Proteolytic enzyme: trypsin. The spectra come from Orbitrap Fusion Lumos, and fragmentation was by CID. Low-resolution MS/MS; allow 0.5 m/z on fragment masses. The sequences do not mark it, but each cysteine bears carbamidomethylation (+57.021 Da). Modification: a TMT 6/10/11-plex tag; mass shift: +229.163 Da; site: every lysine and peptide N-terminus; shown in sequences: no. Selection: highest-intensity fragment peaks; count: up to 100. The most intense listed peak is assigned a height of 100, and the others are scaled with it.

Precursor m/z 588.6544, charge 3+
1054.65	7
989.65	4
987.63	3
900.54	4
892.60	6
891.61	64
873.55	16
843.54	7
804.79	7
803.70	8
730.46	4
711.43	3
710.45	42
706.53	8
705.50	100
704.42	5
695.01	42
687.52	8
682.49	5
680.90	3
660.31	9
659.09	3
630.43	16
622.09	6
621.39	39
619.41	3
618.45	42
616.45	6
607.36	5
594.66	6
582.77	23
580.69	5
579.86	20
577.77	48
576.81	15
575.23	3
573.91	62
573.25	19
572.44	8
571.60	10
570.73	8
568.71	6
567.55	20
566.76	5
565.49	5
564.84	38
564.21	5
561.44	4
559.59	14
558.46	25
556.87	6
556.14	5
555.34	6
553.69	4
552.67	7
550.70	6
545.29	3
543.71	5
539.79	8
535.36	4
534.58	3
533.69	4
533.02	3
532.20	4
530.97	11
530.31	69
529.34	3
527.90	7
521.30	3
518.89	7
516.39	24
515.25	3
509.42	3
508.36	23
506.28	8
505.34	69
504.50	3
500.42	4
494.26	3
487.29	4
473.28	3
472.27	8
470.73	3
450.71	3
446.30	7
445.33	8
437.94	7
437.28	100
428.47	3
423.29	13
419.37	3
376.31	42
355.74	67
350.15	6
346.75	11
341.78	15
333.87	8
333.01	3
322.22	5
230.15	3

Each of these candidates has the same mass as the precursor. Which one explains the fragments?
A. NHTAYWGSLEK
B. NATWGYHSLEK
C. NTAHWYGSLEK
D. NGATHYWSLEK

D, sequence NGATHYWSLEK.

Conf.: very strong
Explained peaks: b(5)-H2O^2 (346.75), b(5)^2 (355.74), y(1) (376.31), b(6)^2 (437.28), b(3) (472.27), b(3)+i (473.28), y(2) (505.34), y(2)+i (506.28), b(7)^2 (530.31), b(4)-H2O (555.34), b(8)-H2O^2 (564.84), b(4) (573.25), b(8)^2 (573.91), precursor-H2O^3 (582.77), y(3) (618.45), y(3)+i (619.41), b(9)-H2O^2 (621.39), b(9)^2 (630.43), y(4)-H2O (687.52), b(10)^2 (695.01), y(4) (705.50), y(4)+i (706.53), b(5) (710.45), b(5)+i (711.43), b(6) or y(5)-H2O (873.55), y(5) (891.61), y(5)+i (892.60), y(6) (1054.65)